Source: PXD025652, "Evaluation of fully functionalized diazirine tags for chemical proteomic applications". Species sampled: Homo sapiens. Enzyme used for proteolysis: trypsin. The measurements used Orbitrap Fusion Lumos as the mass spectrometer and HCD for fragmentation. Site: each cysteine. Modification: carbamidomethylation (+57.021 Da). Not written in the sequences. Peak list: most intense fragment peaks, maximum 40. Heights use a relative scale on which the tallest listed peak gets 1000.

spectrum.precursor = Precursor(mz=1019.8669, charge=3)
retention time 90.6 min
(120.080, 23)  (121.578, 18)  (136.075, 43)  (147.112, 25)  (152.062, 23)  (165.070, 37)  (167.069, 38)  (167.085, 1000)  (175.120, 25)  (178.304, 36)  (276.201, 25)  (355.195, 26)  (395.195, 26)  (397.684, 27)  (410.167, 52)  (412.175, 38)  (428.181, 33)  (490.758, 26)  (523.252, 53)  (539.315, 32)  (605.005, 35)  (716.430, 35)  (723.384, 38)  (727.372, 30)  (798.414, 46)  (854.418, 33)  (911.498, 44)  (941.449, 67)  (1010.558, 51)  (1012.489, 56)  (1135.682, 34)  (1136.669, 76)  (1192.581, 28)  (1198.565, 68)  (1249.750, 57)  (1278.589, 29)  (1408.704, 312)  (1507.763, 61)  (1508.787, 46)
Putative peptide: YYTLVPSAVALGMAIVPLWASMGNYITR [90%]
PTMs: none
Chemical formula: C143H221N33O37S2
Calculated mass: 3056.5868 Da
Share of listed intensity explained: 33%
Bonds covered: 9 of 27
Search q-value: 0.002
Taxon: Homo sapiens
Observed mass: 3056.579 Da
Peaks accounted for:
(120.080, 23) [none]  (121.578, 18) [none]  (136.075, 43) [Y immonium]  (147.112, 25) [none]  (152.062, 23) [none]  (165.070, 37) [none]  (167.069, 38) [none]  (167.085, 1000) [none]  (175.120, 25) [y1+]  (178.304, 36) [none]  (276.201, 25) [none]  (355.195, 26) [int(VPSA)]  (395.195, 26) [none]  (397.684, 27) [none]  (410.167, 52) [b3-H2O+]  (412.175, 38) [none]  (428.181, 33) [b3+]  (490.758, 26) [none]  (523.252, 53) [b4-H2O+]  (539.315, 32) [int(PSAVAL)]  (605.005, 35) [none]  (716.430, 35) [none]  (723.384, 38) [y6+]  (727.372, 30) [none]  (798.414, 46) [none]  (854.418, 33) [y7+]  (911.498, 44) [none]  (941.449, 67) [y8+]  (1010.558, 51) [none]  (1012.489, 56) [y9+]  (1135.682, 34) [none]  (1136.669, 76) [none]  (1192.581, 28) [none]  (1198.565, 68) [y10+]  (1249.750, 57) [none]  (1278.589, 29) [none]  (1408.704, 312) [y12+]  (1507.763, 61) [y13+]  (1508.787, 46) [none]